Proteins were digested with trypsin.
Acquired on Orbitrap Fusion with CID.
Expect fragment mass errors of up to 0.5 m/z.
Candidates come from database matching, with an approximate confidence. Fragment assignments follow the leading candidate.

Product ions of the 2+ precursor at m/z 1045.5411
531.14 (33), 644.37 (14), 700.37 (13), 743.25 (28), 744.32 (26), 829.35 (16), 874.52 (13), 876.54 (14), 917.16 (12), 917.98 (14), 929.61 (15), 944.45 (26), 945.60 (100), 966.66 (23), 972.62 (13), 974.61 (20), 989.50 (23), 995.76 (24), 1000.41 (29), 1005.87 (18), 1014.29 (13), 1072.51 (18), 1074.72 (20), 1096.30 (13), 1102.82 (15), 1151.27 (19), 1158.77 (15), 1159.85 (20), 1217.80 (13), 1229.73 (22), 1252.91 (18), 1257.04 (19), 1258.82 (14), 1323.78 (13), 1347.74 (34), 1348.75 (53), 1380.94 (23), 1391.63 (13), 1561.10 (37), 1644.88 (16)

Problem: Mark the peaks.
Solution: y7 = 700.37 | y8 = 829.35 | y9 = 989.50 | y12 = 1347.74 | b2 = 531.14 | b3 = 644.37 | b4 = 743.25 | b5 = 874.52

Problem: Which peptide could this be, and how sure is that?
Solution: (+229.16)-WDLVMNIC(+57.02)EGVQGIAR (almost certain, 99%)

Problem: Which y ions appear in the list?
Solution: y7, y8, y9 and y12.

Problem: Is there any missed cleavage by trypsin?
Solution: Missed cleavages: none.

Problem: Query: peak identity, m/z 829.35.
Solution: m/z 829.35: y8, the last 8 residues (EGVQGIAR), charge 1+.